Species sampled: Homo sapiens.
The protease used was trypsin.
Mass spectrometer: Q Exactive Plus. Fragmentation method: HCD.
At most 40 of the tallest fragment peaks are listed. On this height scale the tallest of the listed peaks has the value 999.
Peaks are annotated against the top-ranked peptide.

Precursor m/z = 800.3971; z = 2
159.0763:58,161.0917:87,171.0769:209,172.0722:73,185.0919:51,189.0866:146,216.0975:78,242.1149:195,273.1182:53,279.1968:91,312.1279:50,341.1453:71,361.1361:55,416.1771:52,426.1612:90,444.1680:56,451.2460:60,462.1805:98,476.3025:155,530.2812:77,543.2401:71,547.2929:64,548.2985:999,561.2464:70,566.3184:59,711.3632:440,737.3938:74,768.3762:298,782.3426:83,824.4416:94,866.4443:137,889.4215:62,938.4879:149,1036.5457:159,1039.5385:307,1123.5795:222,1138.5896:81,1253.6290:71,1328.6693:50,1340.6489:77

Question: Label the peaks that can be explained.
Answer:
- 279.1968: y3 +AGK[Label:2H(4)]
- 451.2460: y5 +GD
- 548.2985: y6 +P
- 711.3632: y7 +Y
- 824.4416: y8 +I
- 938.4879: y9 +N
- 1039.5385: y10 +T
- 1138.5896: y11 +V
- 1253.6290: y12 +D
- 1340.6489: y13 +S
- 189.0866: b2 +TS
- 462.1805: b5 +ASD
- 561.2464: b6 +V
- 889.4215: b9 +TNI
- 530.2812: y6-H2O
- 171.0769: b2-H2O
- 242.1149: b3-H2O
- 444.1680: b5-H2O
- 543.2401: b6-H2O
- 161.0917: a2
- 159.0763: internal SA
- 216.0975: internal TN
- 341.1453: internal PGDA
- 361.1361: internal SASD

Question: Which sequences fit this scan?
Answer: TSASDVTNIYPGDAGK[Label:2H(4)] (very strong, 99%)

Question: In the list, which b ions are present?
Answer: b2, b5, b6 and b9.

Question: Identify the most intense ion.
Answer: The peak at m/z 548.2985 is assigned to y6, which represents the last 6 residues (PGDAGK), charge 1+.